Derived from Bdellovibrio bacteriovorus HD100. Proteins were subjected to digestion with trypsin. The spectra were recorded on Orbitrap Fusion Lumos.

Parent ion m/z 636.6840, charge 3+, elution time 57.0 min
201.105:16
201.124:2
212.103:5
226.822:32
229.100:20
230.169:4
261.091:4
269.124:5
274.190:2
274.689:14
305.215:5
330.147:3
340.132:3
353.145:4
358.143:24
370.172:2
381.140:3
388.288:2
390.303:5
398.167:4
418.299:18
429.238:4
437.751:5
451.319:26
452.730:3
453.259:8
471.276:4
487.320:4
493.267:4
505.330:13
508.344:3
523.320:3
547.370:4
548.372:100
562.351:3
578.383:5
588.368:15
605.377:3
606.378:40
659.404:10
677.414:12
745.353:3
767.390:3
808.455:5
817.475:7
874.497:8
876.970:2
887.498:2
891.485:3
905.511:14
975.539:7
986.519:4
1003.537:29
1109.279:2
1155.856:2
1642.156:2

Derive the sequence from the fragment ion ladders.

In neutral form, the 3+ precursor at m/z 636.6840 has a mass of 1907.030 Da.

Reading from the C-terminal end, the y series starts at water plus a proton (19.018):
y1 451.319: +432.301 = K(+304.21)
y2 548.372: +97.053 = P
y3 677.414: +129.042 = E
y4 808.455: +131.041 = M
y5 905.511: +97.056 = P
Going from the last y ion to the whole peptide (MH+): 1002.53 = a gap, not read here

b series | from N-terminus | start H+ (1.007):
b1 418.299: +417.292 = L/I with the terminal +304.21
b2 505.330: +87.031 = S
b3 606.378: +101.048 = T
b5 817.475: +211.097 = a gap, perhaps N + P
b6 874.497: +57.022 = G
b7 1003.537: +129.040 = E

Sequence with mass gaps: (tmtpro)-LST[gap 211.097]GEPMEPK(tmtpro). Any L could be I.

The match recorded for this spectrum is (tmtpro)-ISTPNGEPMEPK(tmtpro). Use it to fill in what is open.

- PN: calculated 211.096, observed 211.097
Whole peptide: calculated 1907.032 Da, measured 1907.030.

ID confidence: confident, 99%
Annotated peaks:
mz,ion
548.372,y2
606.378,b3
1003.537,b7
451.319,y1
358.143,internal-EPM
229.100,internal-PM
418.299,b1
201.105,internal-PM-CO
588.368,b3-H2O
905.511,y5
274.689,y2^2
505.330,b2
677.414,y3
659.404,y3-H2O
453.259,y5^2
874.497,b6
817.475,b5
975.539,a7
269.124,internal-PNG
808.455,y4
212.103,internal-PN
305.215,intact tag
578.383,a3
390.303,a1
487.320,b2-H2O
986.519,b7-NH3
398.167,internal-PNGE
261.091,internal-ME
340.132,internal-EPM-H2O
370.172,internal-TPNG
887.498,y5-H2O